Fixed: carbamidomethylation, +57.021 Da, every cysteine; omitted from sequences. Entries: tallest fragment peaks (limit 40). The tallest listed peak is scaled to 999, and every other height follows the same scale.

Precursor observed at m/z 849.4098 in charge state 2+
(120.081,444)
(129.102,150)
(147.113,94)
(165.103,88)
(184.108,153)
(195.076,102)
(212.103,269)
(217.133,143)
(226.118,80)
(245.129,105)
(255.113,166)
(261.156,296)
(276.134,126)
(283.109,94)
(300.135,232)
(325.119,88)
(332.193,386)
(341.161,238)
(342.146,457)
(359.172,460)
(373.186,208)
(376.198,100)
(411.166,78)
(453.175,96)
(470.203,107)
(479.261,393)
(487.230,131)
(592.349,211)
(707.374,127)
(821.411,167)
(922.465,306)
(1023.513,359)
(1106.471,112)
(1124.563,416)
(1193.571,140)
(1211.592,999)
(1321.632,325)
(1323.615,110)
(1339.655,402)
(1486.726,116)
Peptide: NPFQSTTTNDLFANK
Confidence: 99%
Modified residues: none
Molecular formula: C74H112N20O26
Monoisotopic mass: 1696.8057 Da
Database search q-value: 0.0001
Protein match: Arf-GAP domain and FG repeat-containing protein 1 isoform X1 (LOC113493209, A0A7E5VF19)
Location: 303-317
Species: Trichoplusia ni
Measured neutral mass: 1696.805 Da
Residues the ladder does not order: N1-P2
Annotation: {"120.081": "Imm-F", "129.102": "y1-H2O", "147.113": "y1", "184.108": "a2", "195.076": "b2-NH3", "212.103": "b2", "217.133": "PF-CO internal", "245.129": "PF internal", "261.156": "y2", "276.134": "FQ internal", "332.193": "y3", "341.161": "b3-H2O", "342.146": "b3-NH3", "359.172": "b3", "373.186": "PFQ internal", "470.203": "b4-NH3", "479.261": "y4", "487.230": "b4", "592.349": "y5", "707.374": "y6", "821.411": "y7", "922.465": "y8", "1023.513": "y9", "1106.471": "b10", "1124.563": "y10", "1193.571": "y11-H2O", "1211.592": "y11", "1321.632": "y12-H2O", "1339.655": "y12", "1486.726": "y13"}

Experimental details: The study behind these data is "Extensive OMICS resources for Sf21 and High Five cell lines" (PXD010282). Species in the dataset: Spodoptera frugiperda and Trichoplusia ni. Conditions of this sample: strain: High Five; material: cells; extract: tryptic peptides, high pH reversed-phase prefractionated; method: MaxQuant Andromeda peak list, HCD FTMS. The proteins underwent trypsin digestion. Note that fragments of known charge are reported as if singly charged.